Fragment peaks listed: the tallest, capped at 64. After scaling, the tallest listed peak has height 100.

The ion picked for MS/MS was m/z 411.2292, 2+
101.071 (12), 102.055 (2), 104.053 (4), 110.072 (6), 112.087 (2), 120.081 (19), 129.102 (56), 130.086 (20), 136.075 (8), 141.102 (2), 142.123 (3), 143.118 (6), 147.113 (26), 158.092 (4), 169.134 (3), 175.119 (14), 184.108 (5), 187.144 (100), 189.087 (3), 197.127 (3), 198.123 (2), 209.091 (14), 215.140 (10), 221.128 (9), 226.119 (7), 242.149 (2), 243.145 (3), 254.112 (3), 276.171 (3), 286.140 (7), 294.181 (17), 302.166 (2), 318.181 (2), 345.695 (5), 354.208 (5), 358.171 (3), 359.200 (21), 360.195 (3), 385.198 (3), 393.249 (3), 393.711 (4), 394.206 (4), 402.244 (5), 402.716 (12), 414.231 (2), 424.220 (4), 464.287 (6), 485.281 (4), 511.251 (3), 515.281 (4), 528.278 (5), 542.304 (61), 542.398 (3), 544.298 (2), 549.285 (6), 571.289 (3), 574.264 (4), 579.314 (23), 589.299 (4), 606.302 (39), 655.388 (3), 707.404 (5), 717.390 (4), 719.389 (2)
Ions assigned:
mz,ion
147.11,y1
294.18,y2
393.25,y3
464.29,y4
579.31,y5
707.40,y6
354.21,y6^2+
243.15,b2
358.17,b3
528.28,b5
129.10,y1-18
130.09,y1-17
276.17,y2-18
345.70,y6-17^2+
226.12,b2-17
511.25,b5-17
402.72,parent-17^2+
286.14,int(DAV)
318.18,int(AVF)
120.08,Imm-F
ID: NKDAVFK
Confidence: 99%
Next best: none found
Modifications: none
Molecular formula: C37H60N10O11
Backbone bonds with an ion: 6 of 6
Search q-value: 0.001
Organism: Mus musculus
Neutral mass: 820.444 Da
Specificity: one end was not made by the enzyme
Order not shown by the fragments: none

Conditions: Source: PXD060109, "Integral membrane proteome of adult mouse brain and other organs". Species: Mus musculus. Sample conditions: genotype: wild type; material: intestine; extract: integral membrane fraction (carbonate-extracted); time: adult. Digestion enzyme: trypsin.